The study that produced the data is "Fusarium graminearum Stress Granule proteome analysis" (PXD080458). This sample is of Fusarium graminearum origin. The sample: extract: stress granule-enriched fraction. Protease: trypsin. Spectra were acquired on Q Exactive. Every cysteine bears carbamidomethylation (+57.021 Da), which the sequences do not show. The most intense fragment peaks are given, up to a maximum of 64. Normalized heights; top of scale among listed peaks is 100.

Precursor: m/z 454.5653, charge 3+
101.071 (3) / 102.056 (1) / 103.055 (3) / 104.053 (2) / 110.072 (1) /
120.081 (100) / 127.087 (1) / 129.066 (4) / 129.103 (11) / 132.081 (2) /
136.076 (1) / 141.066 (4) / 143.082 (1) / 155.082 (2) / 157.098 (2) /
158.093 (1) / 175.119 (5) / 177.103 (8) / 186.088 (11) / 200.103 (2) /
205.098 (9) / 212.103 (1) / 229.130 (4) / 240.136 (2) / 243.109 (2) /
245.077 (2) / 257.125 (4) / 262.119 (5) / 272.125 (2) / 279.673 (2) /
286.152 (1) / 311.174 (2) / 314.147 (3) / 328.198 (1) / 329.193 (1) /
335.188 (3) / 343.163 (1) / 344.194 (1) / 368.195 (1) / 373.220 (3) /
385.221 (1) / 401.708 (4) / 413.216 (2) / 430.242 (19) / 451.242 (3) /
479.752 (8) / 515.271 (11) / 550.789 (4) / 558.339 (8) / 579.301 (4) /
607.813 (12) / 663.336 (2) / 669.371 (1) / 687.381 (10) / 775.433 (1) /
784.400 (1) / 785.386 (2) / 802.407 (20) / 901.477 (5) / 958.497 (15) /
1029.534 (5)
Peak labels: 175.12: y1 +R; 373.22: y3 +PT; 430.24: y4 +G; 558.34: y5 +K; 279.67: y5(2+); 687.38: y6 +E; 344.19: y6(2+); 802.41: y7 +D; 401.71: y7(2+); 901.48: y8 +V; 451.24: y8(2+); 958.50: y9 +G; 479.75: y9(2+); 1029.53: y10 +A; 515.27: y10(2+); 550.79: y11(2+) +A; 579.30: y12(2+) +G; 607.81: y13(2+) +G; 205.10: b2 +FG; 262.12: b3 +G; 158.09: y1-17; 413.22: y4-17; 669.37: y6-18; 335.19: y6-18(2+); 784.40: y7-18; 785.39: y7-17; 177.10: a2; 101.07: int. GA-28; 127.09: int. GP-28; 129.07: int. GA; 129.10: int. GV-28; 143.08: int. AA; 155.08: int. GP; 157.10: int. GV; 186.09: int. GGA; 200.10: int. GAA; 245.08: int. DE; 257.13: int. GGAA; 272.13: int. GVD; 343.16: int. AGVD; 102.06: E immonium; 120.08: F immonium
Potential peptides:
1) FGGAAGVDEKGPTR [0.99]
Mods: none
Molecular formula: C58H92N18O20
Calculated mass: 1360.6735 Da
Intensity explained: 90%
Observed mass: 1360.674 Da
Residues the ladder does not order: P12-T13